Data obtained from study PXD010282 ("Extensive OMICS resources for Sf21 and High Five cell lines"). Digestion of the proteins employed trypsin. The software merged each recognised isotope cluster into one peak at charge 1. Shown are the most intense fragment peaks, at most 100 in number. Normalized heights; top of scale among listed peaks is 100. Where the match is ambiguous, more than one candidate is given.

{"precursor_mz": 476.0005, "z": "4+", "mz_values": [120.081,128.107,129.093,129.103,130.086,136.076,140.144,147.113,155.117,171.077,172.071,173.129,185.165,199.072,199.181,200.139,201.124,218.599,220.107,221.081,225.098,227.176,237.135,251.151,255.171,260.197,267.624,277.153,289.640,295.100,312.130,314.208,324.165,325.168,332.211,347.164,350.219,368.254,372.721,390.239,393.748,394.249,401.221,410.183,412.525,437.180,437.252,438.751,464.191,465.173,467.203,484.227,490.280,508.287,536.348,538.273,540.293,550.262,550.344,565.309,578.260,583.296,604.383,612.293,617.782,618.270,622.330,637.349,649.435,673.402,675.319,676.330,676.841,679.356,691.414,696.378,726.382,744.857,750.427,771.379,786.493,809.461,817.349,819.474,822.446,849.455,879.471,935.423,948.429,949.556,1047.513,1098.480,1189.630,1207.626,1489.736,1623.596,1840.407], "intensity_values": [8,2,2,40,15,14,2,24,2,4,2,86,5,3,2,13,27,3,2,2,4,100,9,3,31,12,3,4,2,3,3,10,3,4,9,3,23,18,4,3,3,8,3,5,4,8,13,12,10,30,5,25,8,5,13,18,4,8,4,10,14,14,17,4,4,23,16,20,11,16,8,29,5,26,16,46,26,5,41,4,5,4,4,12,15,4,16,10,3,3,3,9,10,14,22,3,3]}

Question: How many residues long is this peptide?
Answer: 15 residues in total.

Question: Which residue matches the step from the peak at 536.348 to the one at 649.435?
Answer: The gap is 113.087, which matches leucine or isoleucine (L/I), residue mass 113.084.

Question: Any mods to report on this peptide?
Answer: No.

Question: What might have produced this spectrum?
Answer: QSEHLVEEYHIYLLK
P(correct): 0.99

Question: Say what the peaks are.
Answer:
y1: 147.11
y2: 260.20
y4: 536.35
y5: 649.44
y6: 786.49
y6++: 393.75
y7: 949.56
y9: 1207.63
y1-H2O: 129.10
y1-NH3: 130.09
y9-H2O: 1189.63
b2-NH3: 199.07
b4-H2O: 464.19
b4-NH3: 465.17
b5-NH3: 578.26
b6-H2O: 676.33
b8-NH3: 935.42
b9-NH3: 1098.48
b10-H2O++: 617.78
b10-NH3++: 618.27
internal HLV: 350.22
internal IYL: 390.24
imm. Y: 136.08